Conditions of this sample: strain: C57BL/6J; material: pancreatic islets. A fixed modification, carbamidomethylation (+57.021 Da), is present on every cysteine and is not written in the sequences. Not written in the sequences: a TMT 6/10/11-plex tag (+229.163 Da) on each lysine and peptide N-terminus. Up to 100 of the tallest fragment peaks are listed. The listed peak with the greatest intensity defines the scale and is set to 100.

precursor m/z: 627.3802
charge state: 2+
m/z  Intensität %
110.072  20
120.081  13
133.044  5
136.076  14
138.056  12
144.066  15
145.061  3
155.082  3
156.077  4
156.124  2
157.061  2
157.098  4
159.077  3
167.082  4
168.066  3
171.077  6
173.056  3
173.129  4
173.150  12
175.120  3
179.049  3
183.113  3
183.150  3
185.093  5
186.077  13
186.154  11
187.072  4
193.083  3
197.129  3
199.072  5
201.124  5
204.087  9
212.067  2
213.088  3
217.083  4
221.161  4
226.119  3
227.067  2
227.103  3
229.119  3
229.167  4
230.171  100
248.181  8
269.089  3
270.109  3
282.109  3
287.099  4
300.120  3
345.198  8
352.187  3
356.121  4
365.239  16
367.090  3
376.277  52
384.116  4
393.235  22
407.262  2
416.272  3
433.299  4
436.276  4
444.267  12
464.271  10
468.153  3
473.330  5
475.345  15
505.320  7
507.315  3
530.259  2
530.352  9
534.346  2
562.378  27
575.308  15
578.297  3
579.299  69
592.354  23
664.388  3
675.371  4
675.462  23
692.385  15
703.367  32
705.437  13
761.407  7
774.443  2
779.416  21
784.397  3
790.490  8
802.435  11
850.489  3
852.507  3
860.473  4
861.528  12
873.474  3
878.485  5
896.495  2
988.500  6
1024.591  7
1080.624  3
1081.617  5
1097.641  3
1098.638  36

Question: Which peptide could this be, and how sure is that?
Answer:
  SFN(deam)ISVK | very high

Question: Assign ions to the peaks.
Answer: 376.277 -> y1 +K, 475.345 -> y2 +V, 562.378 -> y3 +S, 675.462 -> y4 +I, 790.490 -> y5 +N(deam), 464.271 -> b2 +SF, 579.299 -> b3 +N(deam), 692.385 -> b4 +I, 779.416 -> b5 +S, 878.485 -> b6 +V, 761.407 -> b5-H2O, 860.473 -> b6-H2O, 436.276 -> a2, 664.388 -> a4, 850.489 -> a6, 120.081 -> immonium F, 230.171 -> whole tag

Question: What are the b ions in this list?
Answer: b2, b3, b4, b5 and b6.

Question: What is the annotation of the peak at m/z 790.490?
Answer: The peak at m/z 790.490 comes from y5, that is, the last 5 residues (NISVK), charge 1+.